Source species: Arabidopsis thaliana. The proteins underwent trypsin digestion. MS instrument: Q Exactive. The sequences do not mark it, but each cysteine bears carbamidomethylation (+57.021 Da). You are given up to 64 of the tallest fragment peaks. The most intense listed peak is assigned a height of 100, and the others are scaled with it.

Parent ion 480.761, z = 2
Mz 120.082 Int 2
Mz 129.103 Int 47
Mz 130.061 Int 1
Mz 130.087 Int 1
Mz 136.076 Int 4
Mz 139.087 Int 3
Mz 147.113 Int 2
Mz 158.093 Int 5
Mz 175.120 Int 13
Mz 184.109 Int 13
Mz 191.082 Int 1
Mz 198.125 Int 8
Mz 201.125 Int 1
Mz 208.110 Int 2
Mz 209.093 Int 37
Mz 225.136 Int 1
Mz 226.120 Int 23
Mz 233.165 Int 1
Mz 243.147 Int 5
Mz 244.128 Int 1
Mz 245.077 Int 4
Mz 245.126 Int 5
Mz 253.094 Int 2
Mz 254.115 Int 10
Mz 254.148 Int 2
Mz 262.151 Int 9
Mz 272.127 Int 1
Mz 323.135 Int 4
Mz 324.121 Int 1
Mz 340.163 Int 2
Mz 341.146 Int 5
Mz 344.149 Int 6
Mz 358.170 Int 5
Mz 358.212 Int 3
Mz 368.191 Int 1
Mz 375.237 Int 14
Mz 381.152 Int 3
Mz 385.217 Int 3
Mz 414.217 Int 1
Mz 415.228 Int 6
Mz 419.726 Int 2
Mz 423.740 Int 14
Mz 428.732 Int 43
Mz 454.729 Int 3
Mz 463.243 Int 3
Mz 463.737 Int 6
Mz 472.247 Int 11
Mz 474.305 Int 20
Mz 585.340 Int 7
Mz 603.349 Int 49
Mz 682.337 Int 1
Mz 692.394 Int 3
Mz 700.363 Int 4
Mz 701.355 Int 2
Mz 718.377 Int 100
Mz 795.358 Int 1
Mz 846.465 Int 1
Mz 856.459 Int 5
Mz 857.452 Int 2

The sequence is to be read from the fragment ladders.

The precursor, m/z 480.761 with charge state 2+, has neutral mass 959.507 Da.

y series, C-terminal residue first, counted from water plus a proton (19.018):
y1 175.120: +156.102 = R
y2 262.151: +87.031 = S
y3 375.237: +113.086 = L/I
y4 474.305: +99.068 = V
y5 603.349: +129.044 = E
y6 718.377: +115.028 = D
y7 846.465: +128.088 = K
From the last y ion to the intact peptide (MH+): 114.05 = N

We read the b series from the N-terminus, starting from a proton (1.007):
b2 243.147: +242.140 = possibly E + L/I, or K + N
b3 358.170: +115.023 = D

The sequence assigned to this spectrum is NKDEVISR, and its computed mass is 959.504 Da. The mass differences alone cannot distinguish L from I.

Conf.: almost certain
Explained peaks:
y1+: 175.120
y2+: 262.151
y3+: 375.237
y4+: 474.305
y5+: 603.349
y6+: 718.377
y7+: 846.465
y7++: 423.740
b2+: 243.147
b3+: 358.170
y1-NH3+: 158.093
y2-NH3+: 245.126
y3-NH3+: 358.212
y5-H2O+: 585.340
y6-H2O+: 700.363
y6-NH3+: 701.355
y7-NH3++: 415.228
b2-H2O+: 225.136
b2-NH3+: 226.120
b3-H2O+: 340.163
b3-NH3+: 341.146
prec-NH3++: 472.247
internal-IS: 201.125
internal-KD: 244.128
internal-DE: 245.077
internal-DEV: 344.149